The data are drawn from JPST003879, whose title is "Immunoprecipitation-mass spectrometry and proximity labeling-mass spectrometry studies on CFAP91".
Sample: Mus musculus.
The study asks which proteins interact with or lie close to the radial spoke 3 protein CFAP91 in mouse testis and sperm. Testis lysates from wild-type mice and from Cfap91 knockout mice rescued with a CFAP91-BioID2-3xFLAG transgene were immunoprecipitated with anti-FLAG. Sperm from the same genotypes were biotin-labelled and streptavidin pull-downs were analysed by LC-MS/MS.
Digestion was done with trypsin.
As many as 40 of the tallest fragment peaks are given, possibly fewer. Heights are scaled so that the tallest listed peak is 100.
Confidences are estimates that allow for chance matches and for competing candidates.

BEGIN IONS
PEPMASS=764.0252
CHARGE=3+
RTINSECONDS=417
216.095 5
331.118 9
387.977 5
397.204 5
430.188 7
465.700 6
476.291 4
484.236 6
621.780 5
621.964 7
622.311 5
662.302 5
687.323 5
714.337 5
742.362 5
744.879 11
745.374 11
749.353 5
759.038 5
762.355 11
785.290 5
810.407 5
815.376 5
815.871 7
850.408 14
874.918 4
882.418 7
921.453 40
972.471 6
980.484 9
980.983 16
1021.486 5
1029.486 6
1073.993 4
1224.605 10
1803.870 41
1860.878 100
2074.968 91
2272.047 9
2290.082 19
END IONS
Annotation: 749.35 -> y7 | 850.41 -> y8 | 921.45 -> y9 | 744.88 -> y14^2+ | 1803.87 -> y17 | 1860.88 -> y18 | 980.48 -> y19^2+ | 2074.97 -> y20 | 216.10 -> b2 | 430.19 -> b4 | 1029.49 -> y20-NH3^2+ | 762.36 -> b15-H2O^2+ | 484.24 -> internal EEPK | 745.37 -> y14^2+ M+1 | 980.98 -> y19^2+ M+1
Sequences that fit:
1. [+57.0215]-SADVGGEEPKDQVATSESELGK, probability 0.35